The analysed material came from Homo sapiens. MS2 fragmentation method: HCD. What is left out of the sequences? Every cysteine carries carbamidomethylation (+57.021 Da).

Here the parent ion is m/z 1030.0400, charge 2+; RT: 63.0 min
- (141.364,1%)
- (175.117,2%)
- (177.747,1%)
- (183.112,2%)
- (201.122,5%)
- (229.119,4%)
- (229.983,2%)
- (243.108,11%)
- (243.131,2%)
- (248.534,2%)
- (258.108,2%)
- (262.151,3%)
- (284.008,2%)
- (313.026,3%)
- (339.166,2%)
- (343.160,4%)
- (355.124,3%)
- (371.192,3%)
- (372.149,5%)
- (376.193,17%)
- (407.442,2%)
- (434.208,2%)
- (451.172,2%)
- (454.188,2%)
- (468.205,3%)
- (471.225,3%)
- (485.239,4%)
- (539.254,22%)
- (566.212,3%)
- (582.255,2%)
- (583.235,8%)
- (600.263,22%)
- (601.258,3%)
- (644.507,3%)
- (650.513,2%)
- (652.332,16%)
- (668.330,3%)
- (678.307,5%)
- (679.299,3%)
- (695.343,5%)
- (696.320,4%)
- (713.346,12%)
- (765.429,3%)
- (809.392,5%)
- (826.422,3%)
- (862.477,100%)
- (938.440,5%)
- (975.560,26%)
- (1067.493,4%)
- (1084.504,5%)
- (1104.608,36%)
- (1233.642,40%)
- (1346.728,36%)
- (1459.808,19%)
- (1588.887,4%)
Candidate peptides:
#1 DLNQELLEELPILYNSR, 99%
PTMs: none
Formula: C91H147N23O31
Precursor error: +1.0 ppm
Fragment matches:
| m/z | ion |
|---|---|
| 175.117 | y1+ |
| 262.151 | y2+ |
| 376.193 | y3+ |
| 539.254 | y4+ |
| 652.332 | y5+ |
| 765.429 | y6+ |
| 862.477 | y7+ |
| 975.560 | y8+ |
| 1104.608 | y9+ |
| 1233.642 | y10+ |
| 1346.728 | y11+ |
| 1459.808 | y12+ |
| 1588.887 | y13+ |
| 229.119 | b2+ |
| 343.160 | b3+ |
| 471.225 | b4+ |
| 600.263 | b5+ |
| 713.346 | b6+ |
| 826.422 | b7+ |
| 1084.504 | b9+ |
| 454.188 | b4-NH3+ |
| 582.255 | b5-H2O+ |
| 583.235 | b5-NH3+ |
| 695.343 | b6-H2O+ |
| 696.320 | b6-NH3+ |
| 809.392 | b7-NH3+ |
| 938.440 | b8-NH3+ |
| 1067.493 | b9-NH3+ |
| 201.122 | a2+ |
| 243.108 | internal NQ |
| 243.131 | internal EL |
| 258.108 | internal QE |
| 371.192 | internal QEL |
| 372.149 | internal NQE |